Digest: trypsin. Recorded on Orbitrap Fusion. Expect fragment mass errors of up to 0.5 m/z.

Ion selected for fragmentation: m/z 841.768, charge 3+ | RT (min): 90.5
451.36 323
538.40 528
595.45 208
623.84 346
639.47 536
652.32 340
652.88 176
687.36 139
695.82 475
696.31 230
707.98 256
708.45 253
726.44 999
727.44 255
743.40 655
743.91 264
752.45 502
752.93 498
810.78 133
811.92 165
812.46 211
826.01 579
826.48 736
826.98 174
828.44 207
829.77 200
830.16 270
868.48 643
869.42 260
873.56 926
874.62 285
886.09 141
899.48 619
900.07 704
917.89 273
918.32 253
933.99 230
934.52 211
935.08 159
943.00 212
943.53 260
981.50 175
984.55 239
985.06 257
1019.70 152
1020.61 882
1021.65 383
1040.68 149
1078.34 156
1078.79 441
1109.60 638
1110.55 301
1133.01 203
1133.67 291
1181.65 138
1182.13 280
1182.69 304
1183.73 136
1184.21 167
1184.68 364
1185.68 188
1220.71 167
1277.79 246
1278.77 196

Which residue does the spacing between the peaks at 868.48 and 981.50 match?
The spacing comes out at 113.02. That corresponds to leucine or isoleucine (L/I), residue mass 113.08.

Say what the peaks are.
  451.36 y1
  538.40 y2
  639.47 y3
  726.44 y4
  873.56 y5
  1020.61 y6
  1133.67 y7
  1220.71 y8
  1277.79 y9
  707.98 y10(2+)
  828.44 y12(2+)
  886.09 y13(2+)
  868.48 b5
  981.50 b6
  1109.60 b7
  623.84 b8(2+)
  652.32 b9(2+)
  695.82 b10(2+)
  752.45 b11(2+)
  826.01 b12(2+)
  899.48 b13(2+)
  933.99 b14-H2O(2+)
  984.55 b15-H2O(2+)
  727.44 y4 13C
  869.42 b5 13C
  874.62 y5 13C
  1021.65 y6 13C
  1110.55 b7 13C
  1278.77 y9 13C

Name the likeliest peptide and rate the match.
(tmtpro)-GEMMDLQHGSLFFSTSK(tmtpro)
ID confidence: high

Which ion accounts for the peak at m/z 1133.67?
Ion y7 is the peak at m/z 1133.67: the last 7 residues (LFFSTSK), charge 1+.

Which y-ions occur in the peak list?
y1, y2, y3, y4, y5, y6, y7, y8, y9, y10, y12 and y13.

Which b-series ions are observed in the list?
b5, b6, b7, b8, b9, b10, b11, b12 and b13.